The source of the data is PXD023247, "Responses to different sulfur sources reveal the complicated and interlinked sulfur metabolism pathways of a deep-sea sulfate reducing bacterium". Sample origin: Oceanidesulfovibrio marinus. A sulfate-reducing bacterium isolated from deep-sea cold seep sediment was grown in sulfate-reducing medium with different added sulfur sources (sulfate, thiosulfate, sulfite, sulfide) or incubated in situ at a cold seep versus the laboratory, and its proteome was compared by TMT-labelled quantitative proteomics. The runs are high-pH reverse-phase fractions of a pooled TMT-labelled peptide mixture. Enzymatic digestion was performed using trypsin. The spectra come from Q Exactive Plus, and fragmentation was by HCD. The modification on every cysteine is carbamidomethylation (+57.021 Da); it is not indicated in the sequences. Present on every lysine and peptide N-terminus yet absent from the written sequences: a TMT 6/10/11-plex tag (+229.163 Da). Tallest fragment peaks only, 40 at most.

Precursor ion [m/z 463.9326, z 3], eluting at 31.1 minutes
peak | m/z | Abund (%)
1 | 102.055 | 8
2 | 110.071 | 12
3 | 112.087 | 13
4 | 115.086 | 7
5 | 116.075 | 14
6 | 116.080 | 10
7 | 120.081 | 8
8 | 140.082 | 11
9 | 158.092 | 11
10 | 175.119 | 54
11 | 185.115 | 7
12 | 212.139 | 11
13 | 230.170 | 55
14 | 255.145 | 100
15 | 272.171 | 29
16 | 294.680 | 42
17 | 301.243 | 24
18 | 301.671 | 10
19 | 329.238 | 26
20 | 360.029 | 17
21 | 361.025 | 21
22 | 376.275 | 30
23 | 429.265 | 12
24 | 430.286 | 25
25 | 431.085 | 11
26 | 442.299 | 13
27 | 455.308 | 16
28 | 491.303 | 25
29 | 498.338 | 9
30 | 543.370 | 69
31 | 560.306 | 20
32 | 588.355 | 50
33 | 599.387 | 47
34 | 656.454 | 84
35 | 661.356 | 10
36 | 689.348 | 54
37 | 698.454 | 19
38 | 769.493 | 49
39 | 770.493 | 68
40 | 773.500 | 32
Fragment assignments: y1 +K (376.275), y2 +D (491.303), y3 +P (588.355), y3^2 (294.680), b3 +AAG (429.265), b4 +M (560.306), b5 +E (689.348), a5 (661.356), immonium E (102.055), tag ion (230.170)
Rank 1: AAGMELPDK - 0.99
Intensity explained: 27% | Bonds covered: 6 of 8 | Measured neutral mass: 1388.776 Da | Order not shown by the fragments: A1-G3